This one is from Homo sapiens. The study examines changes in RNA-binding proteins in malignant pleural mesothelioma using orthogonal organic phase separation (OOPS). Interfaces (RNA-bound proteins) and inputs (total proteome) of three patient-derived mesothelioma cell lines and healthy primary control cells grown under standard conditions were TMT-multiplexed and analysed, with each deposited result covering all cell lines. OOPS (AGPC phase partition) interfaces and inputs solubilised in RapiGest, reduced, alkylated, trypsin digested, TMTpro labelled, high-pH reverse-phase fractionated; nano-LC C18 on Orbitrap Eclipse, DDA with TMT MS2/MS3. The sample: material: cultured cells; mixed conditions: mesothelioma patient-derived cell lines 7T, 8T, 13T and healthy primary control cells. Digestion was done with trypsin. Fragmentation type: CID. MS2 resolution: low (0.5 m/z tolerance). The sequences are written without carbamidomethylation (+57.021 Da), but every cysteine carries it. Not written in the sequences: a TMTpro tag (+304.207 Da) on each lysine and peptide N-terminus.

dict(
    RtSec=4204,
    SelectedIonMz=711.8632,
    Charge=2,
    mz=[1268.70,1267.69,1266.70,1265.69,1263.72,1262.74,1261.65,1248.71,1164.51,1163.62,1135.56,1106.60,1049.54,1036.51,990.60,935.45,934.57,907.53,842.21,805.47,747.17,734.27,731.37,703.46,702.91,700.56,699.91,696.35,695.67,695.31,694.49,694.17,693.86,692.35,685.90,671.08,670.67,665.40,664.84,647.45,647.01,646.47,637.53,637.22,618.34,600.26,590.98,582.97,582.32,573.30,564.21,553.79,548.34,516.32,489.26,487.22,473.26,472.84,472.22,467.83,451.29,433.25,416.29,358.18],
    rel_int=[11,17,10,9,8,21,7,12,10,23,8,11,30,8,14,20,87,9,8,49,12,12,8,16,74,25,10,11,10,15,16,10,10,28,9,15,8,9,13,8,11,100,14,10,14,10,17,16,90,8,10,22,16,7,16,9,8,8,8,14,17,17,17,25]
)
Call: QMQLEDGGQL
Reliability: 0.99
Elemental formula: C53[13C]7H100N14[15N]2O21S
Precursor error: -1.9 ppm
Share of listed intensity explained: 37%
Backbone bonds with an ion: 8 of 9
Protein match: Ribosome biogenesis protein SLX9 homolog (SLX9, Q9NSI2)
Location: 221-230
Peak labels: 433.25 is b1 | 472.22 is y5-NH3 | 489.26 is y5 | 564.21 is b2 | 600.26 is y6-H2O | 618.34 is y6 | 692.35 is b3 | 702.91 is precursor-H2O 2+ | 731.37 is y7 | 805.47 is b4 | 934.57 is b5 | 935.45 is b5 M+1 | 990.60 is y9 | 1049.54 is b6 | 1106.60 is b7 | 1135.56 is a8 | 1163.62 is b8 | 1164.51 is b8 M+1